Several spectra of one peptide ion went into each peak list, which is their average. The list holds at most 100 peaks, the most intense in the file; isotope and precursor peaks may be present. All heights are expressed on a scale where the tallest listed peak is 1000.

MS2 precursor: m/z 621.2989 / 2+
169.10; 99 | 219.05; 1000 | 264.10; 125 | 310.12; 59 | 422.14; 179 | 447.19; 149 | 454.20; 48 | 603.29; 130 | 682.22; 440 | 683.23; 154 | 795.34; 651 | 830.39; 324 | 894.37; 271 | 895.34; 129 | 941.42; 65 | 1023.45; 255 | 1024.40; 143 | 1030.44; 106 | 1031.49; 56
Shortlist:
1) FAEVLEMM[+15.9949]GAK, 75%
2) FAEVLEM[+15.9949]MGAK, 25%
Peaks accounted for, taking the likeliest candidate:
219.05  b(2)
422.14  y(4)
447.19  b(4)
682.22  y(6)
683.23  y(6) 13C
795.34  y(7)
894.37  y(8)
895.34  y(8) 13C
1023.45  y(9)
1024.40  b(9)

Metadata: Taxonomy: Zea mays. Ions fragmented via HCD. The fragment scans are low resolution (about ±0.5 m/z).